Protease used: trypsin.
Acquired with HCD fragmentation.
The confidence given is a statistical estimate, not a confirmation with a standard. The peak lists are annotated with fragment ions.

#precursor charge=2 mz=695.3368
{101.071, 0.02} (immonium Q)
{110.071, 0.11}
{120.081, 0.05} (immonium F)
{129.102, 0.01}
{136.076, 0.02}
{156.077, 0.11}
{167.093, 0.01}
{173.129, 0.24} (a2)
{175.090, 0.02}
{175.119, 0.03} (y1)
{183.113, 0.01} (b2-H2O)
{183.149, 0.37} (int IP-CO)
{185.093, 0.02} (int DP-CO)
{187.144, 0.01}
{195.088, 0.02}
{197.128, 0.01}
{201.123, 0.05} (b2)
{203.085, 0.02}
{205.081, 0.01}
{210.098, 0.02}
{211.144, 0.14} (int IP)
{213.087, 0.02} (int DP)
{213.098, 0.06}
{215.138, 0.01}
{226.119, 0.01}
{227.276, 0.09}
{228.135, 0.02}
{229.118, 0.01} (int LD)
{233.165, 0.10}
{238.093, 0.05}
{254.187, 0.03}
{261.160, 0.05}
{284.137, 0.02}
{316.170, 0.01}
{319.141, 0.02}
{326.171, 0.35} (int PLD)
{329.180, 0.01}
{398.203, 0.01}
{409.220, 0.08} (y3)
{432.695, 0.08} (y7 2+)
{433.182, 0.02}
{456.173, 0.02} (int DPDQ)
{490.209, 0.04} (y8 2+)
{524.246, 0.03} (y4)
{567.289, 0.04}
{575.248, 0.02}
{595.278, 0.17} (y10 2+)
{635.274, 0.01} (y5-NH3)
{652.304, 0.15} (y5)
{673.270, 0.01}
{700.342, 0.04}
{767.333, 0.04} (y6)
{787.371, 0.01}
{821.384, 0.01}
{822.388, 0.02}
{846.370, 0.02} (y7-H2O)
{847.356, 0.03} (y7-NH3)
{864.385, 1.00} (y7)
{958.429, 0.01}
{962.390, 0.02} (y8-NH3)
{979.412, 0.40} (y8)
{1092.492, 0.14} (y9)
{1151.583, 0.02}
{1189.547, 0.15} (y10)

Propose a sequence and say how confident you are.
SIPLDPDQDFSR
Estimated probability: 0.99

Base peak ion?
m/z 864.385: y7, the last 7 residues (PDQDFSR), charge 1+.

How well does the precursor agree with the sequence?
Expected m/z 695.3359; deviation +1.3 ppm.

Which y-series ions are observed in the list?
y1, y3, y4, y5, y6, y7, y8, y9 and y10.

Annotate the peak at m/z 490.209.
m/z 490.209 represents y8 2+, namely the last 8 residues (DPDQDFSR), charge 2+.